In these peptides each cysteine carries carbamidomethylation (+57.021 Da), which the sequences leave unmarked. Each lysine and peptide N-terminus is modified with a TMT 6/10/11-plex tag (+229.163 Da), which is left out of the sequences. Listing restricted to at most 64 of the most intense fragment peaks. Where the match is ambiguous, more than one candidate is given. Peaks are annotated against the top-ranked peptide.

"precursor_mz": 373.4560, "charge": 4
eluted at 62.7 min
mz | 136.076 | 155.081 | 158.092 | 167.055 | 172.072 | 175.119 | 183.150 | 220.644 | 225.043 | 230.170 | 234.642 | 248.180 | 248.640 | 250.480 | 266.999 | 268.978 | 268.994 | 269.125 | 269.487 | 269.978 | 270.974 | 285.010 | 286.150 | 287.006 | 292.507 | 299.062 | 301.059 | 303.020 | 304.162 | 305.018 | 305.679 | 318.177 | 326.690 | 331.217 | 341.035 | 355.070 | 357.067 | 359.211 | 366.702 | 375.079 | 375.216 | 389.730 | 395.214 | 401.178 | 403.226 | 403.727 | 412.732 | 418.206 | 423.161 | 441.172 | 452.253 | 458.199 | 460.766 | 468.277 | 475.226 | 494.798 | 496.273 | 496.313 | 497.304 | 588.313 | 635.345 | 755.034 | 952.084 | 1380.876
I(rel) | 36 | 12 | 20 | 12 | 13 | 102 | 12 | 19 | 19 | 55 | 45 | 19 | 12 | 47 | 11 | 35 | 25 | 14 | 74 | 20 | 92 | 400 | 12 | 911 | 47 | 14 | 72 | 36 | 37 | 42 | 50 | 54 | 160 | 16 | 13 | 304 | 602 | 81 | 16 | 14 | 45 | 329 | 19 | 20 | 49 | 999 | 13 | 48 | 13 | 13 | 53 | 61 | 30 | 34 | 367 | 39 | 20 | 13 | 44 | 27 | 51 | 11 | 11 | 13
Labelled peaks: 155.081 is internal PG; 158.092 is y1-17; 172.072 is internal GN; 175.119 is y1; 230.170 is tag ion; 248.640 is b2^2; 250.480 is b4^3; 269.487 is b5^3; 286.150 is y2-18; 304.162 is y2; 318.177 is b3-17^2; 326.690 is b3^2; 331.217 is a1; 359.211 is b1; 366.702 is b4-17^2; 375.216 is b4^2; 395.214 is b5-17^2; 401.178 is y3-17; 403.727 is b5^2; 418.206 is y3; 452.253 is b6^2; 458.199 is y4-17; 468.277 is a2; 475.226 is y4; 496.273 is b2; 588.313 is y5; 635.345 is b3-17
Candidate: EHRPGPIGNER (confidence 99%)
Mods: only the fixed ones
Formula: C60[13C]4H104N21[15N]O19
Calculated monoisotopic mass: 1489.7953 Da
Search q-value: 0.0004
Protein: Protein PRRC2B (PRRC2B, Q5JSZ5)
Residues: 1736-1746
Organism: Homo sapiens

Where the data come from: Species sampled: Homo sapiens. Experimental condition: material: lung tissue; clinical group: never-smoker lung adenocarcinoma without EGFR or ALK alteration; extract: tryptic peptides, high-pH reversed-phase fraction, global proteome; fraction: 14. The protease used was trypsin. The mass spectrometer used was Q Exactive, with HCD as the fragmentation method.